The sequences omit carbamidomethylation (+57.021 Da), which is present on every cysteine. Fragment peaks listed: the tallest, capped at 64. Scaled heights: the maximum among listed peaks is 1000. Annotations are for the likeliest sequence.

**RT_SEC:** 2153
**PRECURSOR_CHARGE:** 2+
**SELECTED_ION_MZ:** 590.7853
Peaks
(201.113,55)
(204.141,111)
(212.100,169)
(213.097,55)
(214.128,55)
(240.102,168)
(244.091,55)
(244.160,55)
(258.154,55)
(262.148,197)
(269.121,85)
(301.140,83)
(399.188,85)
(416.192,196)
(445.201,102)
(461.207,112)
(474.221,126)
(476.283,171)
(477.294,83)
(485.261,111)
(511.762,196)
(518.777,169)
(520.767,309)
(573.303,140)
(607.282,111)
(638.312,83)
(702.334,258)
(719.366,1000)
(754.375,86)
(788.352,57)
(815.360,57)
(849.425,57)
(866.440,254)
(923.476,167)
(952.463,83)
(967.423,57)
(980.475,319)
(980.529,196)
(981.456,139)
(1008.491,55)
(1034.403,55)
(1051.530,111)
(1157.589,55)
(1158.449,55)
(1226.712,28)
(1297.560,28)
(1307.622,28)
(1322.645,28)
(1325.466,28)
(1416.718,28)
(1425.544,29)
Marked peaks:
262.148,y2
476.283,y4
719.366,y6
866.440,y7
923.476,y8
980.475,y9
1051.530,y10
573.303,y5-H2O
702.334,y6-NH3
849.425,y7-NH3
240.102,b3-H2O
244.091,int(QD)
Candidates:
  EAGGFQDTISR (prob. 99%)
Mods: none
Chemical formula: C49H77N15O19
Calculated monoisotopic mass: 1179.5520 Da
Precursor mass error: +3.4 ppm
Intensity explained: 45%
Neutral mass: 1179.556 Da
Stretches of unproven order: Q6-D7, T8-I9, S10-R11

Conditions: The sample comes from Oncorhynchus mykiss. Recorded for this sample: material: posterior intestinal mucosa; treatment: mock exposure (sterile tryptic soya broth); time: 3 days post exposure; extract: FASP tryptic digest. The proteins underwent trypsin digestion. Which instrument? TripleTOF 5600.